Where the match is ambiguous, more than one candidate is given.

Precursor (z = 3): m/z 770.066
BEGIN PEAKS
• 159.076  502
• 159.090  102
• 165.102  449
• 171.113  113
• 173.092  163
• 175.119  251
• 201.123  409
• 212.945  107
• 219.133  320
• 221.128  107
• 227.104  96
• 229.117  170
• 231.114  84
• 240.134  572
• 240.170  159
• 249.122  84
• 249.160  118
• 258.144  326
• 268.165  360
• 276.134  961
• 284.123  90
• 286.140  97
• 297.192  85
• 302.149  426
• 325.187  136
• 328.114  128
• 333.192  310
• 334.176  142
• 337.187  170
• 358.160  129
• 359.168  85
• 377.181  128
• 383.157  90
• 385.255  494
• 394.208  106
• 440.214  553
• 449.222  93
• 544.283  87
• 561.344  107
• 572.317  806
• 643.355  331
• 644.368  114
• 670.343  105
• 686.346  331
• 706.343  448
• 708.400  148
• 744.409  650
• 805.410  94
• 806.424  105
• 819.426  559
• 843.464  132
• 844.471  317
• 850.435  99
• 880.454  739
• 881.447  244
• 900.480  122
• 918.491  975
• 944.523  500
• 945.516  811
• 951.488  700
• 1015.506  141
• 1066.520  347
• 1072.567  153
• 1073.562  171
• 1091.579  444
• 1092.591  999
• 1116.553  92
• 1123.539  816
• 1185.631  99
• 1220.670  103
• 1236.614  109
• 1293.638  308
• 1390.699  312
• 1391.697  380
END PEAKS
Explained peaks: {"y2+": 219.133, "y6+": 708.400, "y8+": 880.454, "y9+": 951.488, "y10+": 1066.520, "y11+": 1123.539, "y12+": 1236.614, "y13+": 1293.638, "y14+": 1390.699, "b2+": 229.117, "b3+": 358.160, "b6+": 706.343, "b7+": 819.426, "b8+": 918.491, "b10+": 1072.567, "b11+": 1185.631, "y3-H2O+": 258.144, "y7-H2O+": 805.410, "b8-H2O+": 900.480, "b13-H2O++": 670.343, "a2+": 201.123, "internal PGL": 268.165, "internal LGD": 286.140, "internal PGLG": 325.187, "internal GYI": 334.176, "internal PGLGD": 440.214, "b10+ isotope": 1073.562, "y14+ isotope": 1391.697}
What it could be:
1. LDEKGYIVPGLGDAGDRLYGTV (99%)
Modified residues: none; Molecular formula: C103H162N26O34; Matched intensity: 42%; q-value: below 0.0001; Neutral mass: 2307.176 Da
Likely co-fragmented peptide: ATFQFTVTAPAAWK, charge 2, m/z 769.90; its peaks: b2+ 173.092, y2+ 333.192, y5+ 572.317, y6+ 643.355, y9+ 944.523, y10+ 1091.579

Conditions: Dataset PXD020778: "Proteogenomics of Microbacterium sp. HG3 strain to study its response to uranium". The origin of the sample is Microbacterium sp. Recorded for this sample: strain: HG3. Proteins were cut into peptides with trypsin. The data come from Q Exactive HF.